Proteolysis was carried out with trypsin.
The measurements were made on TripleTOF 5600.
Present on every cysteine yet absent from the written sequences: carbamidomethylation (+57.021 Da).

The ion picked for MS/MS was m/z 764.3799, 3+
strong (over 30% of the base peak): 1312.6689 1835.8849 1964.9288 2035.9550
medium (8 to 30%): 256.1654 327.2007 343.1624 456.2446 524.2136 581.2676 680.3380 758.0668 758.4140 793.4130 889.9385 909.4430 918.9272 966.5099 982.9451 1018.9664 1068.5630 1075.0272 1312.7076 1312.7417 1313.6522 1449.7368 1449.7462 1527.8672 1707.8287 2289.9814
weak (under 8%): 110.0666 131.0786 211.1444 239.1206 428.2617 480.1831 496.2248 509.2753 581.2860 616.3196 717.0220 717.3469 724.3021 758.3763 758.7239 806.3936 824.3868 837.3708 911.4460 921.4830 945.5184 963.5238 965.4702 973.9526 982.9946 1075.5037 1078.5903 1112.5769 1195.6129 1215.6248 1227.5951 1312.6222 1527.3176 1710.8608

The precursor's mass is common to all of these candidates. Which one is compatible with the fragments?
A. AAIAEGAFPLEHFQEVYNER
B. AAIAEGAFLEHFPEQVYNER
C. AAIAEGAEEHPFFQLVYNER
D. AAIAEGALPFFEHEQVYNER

AAIAEGAEEHPFFQLVYNER (C).

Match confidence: 99%
Peak assignments:
b3	256.1654
b4	327.2007
b5	456.2446
y4	581.2676
y5	680.3380
y18+++	717.0220
prec-H2O+++	758.3763
y6	793.4130
b15++	806.3936
b9-H2O	824.3868
y14++	889.9385
y15-H2O++	909.4430
y7	921.4830
y16-H2O++	973.9526
y16++	982.9451
y8	1068.5630
y18++	1075.0272
y9	1215.6248
y10	1312.6689
y11	1449.7368
y13	1707.8287
b16	1710.8608
y15	1835.8849
y16	1964.9288
y17	2035.9550